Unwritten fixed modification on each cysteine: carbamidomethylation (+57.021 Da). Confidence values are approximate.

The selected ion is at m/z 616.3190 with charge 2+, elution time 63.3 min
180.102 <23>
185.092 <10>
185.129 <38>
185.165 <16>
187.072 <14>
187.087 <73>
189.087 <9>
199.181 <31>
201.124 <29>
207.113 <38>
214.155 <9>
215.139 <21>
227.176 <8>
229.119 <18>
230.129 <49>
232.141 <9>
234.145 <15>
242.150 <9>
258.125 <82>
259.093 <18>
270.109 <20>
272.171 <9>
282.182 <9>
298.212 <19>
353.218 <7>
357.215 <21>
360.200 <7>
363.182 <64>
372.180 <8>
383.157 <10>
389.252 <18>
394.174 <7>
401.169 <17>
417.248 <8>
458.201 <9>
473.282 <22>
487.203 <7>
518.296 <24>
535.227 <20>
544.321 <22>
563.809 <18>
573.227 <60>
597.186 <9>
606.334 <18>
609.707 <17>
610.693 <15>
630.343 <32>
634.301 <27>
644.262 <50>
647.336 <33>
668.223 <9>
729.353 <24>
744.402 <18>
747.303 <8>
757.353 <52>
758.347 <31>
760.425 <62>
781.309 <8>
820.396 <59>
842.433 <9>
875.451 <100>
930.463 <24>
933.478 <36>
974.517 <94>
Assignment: AWVDIEEITR (secure)
Mods: none
Molecular formula: C55H86N14O18
Neutral mass: 1230.623 Da
Fragment annotation:
180.102 <23> "n/a"
185.092 <10> "n/a"
185.129 <38> "n/a"
185.165 <16> "n/a"
187.072 <14> "n/a"
187.087 <73> "n/a"
189.087 <9> "n/a"
199.181 <31> "n/a"
201.124 <29> "n/a"
207.113 <38> "n/a"
214.155 <9> "n/a"
215.139 <21> "n/a"
227.176 <8> "n/a"
229.119 <18> "n/a"
230.129 <49> "a2+"
232.141 <9> "n/a"
234.145 <15> "n/a"
242.150 <9> "n/a"
258.125 <82> "b2+"
259.093 <18> "n/a"
270.109 <20> "n/a"
272.171 <9> "n/a"
282.182 <9> "n/a"
298.212 <19> "n/a"
353.218 <7> "n/a"
357.215 <21> "n/a"
360.200 <7> "n/a"
363.182 <64> "n/a"
372.180 <8> "int IEE"
383.157 <10> "n/a"
389.252 <18> "y3+"
394.174 <7> "n/a"
401.169 <17> "n/a"
417.248 <8> "n/a"
458.201 <9> "n/a"
473.282 <22> "n/a"
487.203 <7> "int DIEE"
518.296 <24> "y4+"
535.227 <20> "n/a"
544.321 <22> "n/a"
563.809 <18> "n/a"
573.227 <60> "n/a"
597.186 <9> "n/a"
606.334 <18> "n/a"
609.707 <17> "n/a"
610.693 <15> "n/a"
630.343 <32> "n/a"
634.301 <27> "n/a"
644.262 <50> "n/a"
647.336 <33> "y5+"
668.223 <9> "n/a"
729.353 <24> "n/a"
744.402 <18> "n/a"
747.303 <8> "n/a"
757.353 <52> "n/a"
758.347 <31> "n/a"
760.425 <62> "y6+"
781.309 <8> "n/a"
820.396 <59> "n/a"
842.433 <9> "n/a"
875.451 <100> "y7+"
930.463 <24> "n/a"
933.478 <36> "n/a"
974.517 <94> "y8+"

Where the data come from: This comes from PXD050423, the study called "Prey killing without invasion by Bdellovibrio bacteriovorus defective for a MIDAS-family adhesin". Proteomics of empty E. coli prey bdelloplasts left after predation by a Bdellovibrio bacteriovorus mutant lacking the MIDAS adhesin gene bd0875. The aim was to show that predator proteins secreted during failed invasion remain in the dead prey. A single enriched sample was analysed. Sample conditions: organism: Escherichia coli prey with Bdellovibrio bacteriovorus predator; strain: B. bacteriovorus HD100 Δbd0875 on E. coli S17-1; material: empty bdelloplasts enriched by Percoll gradient; genotype: predator deletion of bd0875 (MIDAS adhesin). Digested with trypsin. Fragment spectra were generated by HCD and measured on Q Exactive.